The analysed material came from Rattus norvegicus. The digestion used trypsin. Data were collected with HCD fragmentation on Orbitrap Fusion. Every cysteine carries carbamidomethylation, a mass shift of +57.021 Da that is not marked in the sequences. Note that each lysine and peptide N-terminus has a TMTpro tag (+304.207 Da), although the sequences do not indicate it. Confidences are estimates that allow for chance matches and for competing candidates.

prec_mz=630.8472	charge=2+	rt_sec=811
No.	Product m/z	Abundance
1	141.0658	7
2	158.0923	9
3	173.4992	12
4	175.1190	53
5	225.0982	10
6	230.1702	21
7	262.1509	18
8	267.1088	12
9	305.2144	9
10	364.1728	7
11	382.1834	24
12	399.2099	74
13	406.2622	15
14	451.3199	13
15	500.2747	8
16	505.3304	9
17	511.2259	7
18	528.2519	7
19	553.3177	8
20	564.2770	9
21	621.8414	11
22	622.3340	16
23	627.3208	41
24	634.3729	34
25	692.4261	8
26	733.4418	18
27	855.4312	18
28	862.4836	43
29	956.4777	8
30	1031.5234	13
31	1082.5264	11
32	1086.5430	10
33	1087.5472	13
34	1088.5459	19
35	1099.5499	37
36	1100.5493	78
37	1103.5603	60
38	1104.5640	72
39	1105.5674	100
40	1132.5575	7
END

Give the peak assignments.
175.1190 is y1 +R | 262.1509 is y2 +S | 399.2099 is y3 +H | 528.2519 is y4 +E | 627.3208 is y5 +V | 855.4312 is y7 +VE | 406.2622 is b1 +T | 505.3304 is b2 +V | 634.3729 is b3 +E | 733.4418 is b4 +V | 862.4836 is b5 +E | 500.2747 is b6^2 +H | 158.0923 is y1-NH3 | 382.1834 is y3-NH3 | 511.2259 is y4-NH3 | 621.8414 is p-H2O^2 | 622.3340 is p-NH3^2 | 225.0982 is internal HS | 267.1088 is internal EH | 305.2144 is intact tag

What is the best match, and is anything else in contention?
TVEVEHSR [0.99]

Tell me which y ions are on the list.
y1, y2, y3, y4, y5 and y7.